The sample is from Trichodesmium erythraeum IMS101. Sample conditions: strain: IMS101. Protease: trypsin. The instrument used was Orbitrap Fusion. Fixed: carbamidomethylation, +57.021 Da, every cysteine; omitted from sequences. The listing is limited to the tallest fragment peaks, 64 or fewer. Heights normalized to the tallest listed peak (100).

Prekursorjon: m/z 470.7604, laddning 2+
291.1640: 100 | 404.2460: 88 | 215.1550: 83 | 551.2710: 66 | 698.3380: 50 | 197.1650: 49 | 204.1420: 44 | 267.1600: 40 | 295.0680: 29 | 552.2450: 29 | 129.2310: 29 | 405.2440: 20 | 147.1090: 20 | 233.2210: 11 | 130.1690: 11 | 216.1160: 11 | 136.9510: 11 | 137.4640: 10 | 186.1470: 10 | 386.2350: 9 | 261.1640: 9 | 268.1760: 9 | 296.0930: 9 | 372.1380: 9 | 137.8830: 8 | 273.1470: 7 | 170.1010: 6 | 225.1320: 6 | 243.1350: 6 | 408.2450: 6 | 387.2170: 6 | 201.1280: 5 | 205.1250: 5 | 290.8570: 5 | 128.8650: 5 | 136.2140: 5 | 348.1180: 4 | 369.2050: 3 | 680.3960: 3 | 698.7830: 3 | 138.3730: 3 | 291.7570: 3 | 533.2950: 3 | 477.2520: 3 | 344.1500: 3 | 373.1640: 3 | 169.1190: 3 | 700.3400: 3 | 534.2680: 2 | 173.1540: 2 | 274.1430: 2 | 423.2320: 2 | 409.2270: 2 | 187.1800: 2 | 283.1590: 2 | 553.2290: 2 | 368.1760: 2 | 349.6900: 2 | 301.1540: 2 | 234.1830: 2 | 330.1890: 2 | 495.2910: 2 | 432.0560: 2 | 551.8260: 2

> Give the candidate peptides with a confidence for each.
{"EIFFLSGK": "99%"}

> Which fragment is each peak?
147.1090 (y1) | 204.1420 (y2) | 225.1320 (b2-H2O) | 243.1350 (b2) | 267.1600 (y5-H2O^2) | 273.1470 (y3-H2O) | 274.1430 (y3-NH3) | 291.1640 (y3) | 349.6900 (y6^2) | 386.2350 (y4-H2O) | 387.2170 (y4-NH3) | 404.2460 (y4) | 405.2440 (y4 isotope) | 533.2950 (y5-H2O) | 534.2680 (y5-NH3) | 680.3960 (y6-H2O)

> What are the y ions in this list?
y1, y2, y3, y4 and y6.

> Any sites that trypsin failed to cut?
It has none.

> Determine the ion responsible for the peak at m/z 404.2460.
The peak at m/z 404.2460 is y4: the last 4 residues (LSGK), charge 1+.

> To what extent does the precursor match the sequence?
m/z (calc) = 470.7606; error = -0.3 ppm.